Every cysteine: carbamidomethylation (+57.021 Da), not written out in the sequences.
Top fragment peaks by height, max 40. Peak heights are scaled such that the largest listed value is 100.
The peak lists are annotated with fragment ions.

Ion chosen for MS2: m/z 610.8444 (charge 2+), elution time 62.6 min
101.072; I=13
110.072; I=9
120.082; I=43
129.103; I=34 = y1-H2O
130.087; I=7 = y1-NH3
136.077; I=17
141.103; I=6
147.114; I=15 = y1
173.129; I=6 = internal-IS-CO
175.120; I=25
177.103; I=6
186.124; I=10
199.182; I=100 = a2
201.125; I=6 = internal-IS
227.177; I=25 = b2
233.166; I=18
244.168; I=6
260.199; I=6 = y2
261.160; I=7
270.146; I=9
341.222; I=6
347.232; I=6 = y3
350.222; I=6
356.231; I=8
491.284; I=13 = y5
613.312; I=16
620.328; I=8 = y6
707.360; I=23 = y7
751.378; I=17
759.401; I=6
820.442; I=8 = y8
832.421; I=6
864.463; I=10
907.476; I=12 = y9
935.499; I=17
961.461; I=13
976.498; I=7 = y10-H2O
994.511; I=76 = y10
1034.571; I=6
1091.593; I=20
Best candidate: LISSLSEGSSLK (0.99)
Formula: C52H93N13O20
Calculated monoisotopic mass: 1219.6660 Da
Matched intensity: 54%
Bonds covered: 9 of 11
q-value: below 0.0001
Protein: Coatomer subunit gamma (SEC21, A0A1D8PDE3)
Residues: 236-247
Protein's organism: Candida albicans
Measured neutral mass: 1219.674 Da
Looks chimeric with: KGVAINFVTDR (2+), giving 175.120 y1 | 186.124 b2 | 356.231 b4 | 751.378 y6 | 864.463 y7 | 935.499 y8 | 1034.571 y9 | 1091.593 y10

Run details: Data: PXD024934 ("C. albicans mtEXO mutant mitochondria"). The biological material was derived from Candida albicans. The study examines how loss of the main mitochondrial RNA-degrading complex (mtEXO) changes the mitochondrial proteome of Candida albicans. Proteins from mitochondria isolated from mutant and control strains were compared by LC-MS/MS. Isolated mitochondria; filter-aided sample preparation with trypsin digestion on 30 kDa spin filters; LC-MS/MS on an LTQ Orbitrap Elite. Protein digestion was performed with trypsin. Peptides were fragmented with HCD and the spectra were recorded on LTQ Orbitrap Elite.